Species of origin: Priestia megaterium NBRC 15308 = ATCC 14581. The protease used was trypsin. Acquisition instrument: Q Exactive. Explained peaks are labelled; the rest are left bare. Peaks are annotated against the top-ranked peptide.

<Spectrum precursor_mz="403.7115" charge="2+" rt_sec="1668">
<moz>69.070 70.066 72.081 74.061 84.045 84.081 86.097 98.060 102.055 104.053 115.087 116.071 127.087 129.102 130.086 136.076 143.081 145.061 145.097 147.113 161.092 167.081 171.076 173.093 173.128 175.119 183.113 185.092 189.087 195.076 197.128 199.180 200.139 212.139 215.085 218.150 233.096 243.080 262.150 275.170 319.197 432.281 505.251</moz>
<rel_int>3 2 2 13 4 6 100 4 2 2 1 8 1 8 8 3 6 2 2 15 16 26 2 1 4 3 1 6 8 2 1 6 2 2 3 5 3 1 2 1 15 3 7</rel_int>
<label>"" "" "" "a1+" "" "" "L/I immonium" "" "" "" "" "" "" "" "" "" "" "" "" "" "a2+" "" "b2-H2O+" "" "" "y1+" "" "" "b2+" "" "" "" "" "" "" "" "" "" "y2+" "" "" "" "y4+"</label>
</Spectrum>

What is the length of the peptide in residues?
It has 7 residues.

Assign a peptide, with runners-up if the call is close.
TSIGWSR
ID confidence: confident

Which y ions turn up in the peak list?
y1, y2 and y4.

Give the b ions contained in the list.
b2.